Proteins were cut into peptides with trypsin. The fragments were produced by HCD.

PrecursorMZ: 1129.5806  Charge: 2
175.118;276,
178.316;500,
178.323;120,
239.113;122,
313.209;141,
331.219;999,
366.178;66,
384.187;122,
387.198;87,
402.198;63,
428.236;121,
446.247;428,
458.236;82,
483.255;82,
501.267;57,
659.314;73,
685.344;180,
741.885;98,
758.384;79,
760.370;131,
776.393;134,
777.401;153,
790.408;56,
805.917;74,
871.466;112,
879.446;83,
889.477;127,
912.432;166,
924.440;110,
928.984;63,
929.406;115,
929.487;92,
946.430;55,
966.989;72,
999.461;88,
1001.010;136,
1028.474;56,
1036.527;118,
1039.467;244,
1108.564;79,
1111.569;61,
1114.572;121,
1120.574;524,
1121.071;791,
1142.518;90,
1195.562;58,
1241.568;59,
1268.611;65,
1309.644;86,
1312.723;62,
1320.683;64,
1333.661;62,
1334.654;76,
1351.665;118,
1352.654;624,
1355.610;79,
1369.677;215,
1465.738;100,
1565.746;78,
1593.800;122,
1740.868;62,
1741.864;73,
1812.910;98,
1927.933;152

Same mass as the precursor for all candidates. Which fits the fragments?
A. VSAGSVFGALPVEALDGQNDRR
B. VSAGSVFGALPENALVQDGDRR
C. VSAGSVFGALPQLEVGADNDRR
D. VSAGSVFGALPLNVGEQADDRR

The answer is D, VSAGSVFGALPLNVGEQADDRR.

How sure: near certain, 99%
Assignments: 175.118 is y1 | 331.219 is y2 | 446.247 is y3 | 760.370 is y6 | 946.430 is y8 | 1369.677 is y12 | 685.344 is y12^2+ | 741.885 is y13^2+ | 777.401 is y14^2+ | 805.917 is y15^2+ | 879.446 is y16^2+ | 928.984 is y17^2+ | 1001.010 is y19^2+ | 1036.527 is y20^2+ | 402.198 is b5 | 501.267 is b6 | 776.393 is b9 | 889.477 is b10 | 1312.723 is b14 | 1812.910 is b19 | 1927.933 is b20 | 313.209 is y2-H2O | 428.236 is y3-H2O | 929.406 is y8-NH3 | 1028.474 is y9-NH3 | 1142.518 is y10-NH3 | 1351.665 is y12-H2O | 1352.654 is y12-NH3 | 1465.738 is y13-NH3 | 1593.800 is y15-NH3 | 1740.868 is y16-NH3 | 384.187 is b5-H2O | 483.255 is b6-H2O | 758.384 is b9-H2O | 871.466 is b10-H2O | 1120.574 is parent-H2O^2+ | 1121.071 is parent-NH3^2+ | 929.487 is y17^2+ M+1 | 1741.864 is y16-NH3 M+1